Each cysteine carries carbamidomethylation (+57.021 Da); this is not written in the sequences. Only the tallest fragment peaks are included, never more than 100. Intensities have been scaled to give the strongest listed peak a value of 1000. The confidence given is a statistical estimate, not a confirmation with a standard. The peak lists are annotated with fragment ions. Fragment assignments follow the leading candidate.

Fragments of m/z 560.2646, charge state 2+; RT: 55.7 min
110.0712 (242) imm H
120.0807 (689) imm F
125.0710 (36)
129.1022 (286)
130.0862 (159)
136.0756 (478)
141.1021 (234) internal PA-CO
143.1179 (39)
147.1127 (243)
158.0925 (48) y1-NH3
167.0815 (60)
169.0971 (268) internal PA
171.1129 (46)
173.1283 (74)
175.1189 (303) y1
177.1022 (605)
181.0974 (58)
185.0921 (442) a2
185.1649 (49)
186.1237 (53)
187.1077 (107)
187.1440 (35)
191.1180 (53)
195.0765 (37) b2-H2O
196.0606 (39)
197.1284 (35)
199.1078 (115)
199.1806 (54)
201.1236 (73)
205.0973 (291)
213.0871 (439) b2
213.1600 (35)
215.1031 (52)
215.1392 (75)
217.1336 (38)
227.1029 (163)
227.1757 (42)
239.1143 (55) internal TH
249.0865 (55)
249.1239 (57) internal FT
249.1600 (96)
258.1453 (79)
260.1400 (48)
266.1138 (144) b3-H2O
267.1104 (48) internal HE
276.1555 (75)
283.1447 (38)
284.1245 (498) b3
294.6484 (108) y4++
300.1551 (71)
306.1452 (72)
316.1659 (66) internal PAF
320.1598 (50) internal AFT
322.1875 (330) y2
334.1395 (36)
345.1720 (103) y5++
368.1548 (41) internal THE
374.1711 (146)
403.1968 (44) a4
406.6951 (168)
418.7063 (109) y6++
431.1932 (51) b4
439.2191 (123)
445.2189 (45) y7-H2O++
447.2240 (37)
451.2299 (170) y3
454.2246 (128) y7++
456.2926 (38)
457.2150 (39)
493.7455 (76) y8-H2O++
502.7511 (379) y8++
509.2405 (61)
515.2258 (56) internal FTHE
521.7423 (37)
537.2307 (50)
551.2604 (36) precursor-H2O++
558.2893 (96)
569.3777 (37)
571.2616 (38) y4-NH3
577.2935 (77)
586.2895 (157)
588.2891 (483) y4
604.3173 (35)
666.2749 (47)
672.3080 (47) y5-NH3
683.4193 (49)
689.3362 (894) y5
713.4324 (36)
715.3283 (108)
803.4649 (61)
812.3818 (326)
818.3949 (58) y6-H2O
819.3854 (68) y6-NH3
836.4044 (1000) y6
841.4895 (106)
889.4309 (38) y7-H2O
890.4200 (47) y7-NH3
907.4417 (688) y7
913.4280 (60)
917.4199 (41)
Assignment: DPAFTHEFR
Posterior probability: 0.99
Monoisotopic mass: 1118.5145 Da
Cleavages seen: 8 of 8
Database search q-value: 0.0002
Protein's organism: Dehalobacter restrictus
Neutral mass: 1118.515 Da
Peptide ends: one end was not made by the enzyme
Residues the ladder does not order: none

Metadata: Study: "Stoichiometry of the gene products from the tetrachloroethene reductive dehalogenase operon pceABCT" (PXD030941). The biological material was derived from Dehalobacter restrictus. The proteins had been digested by trypsin. Instrument: Orbitrap Exploris 480; fragmentation: HCD.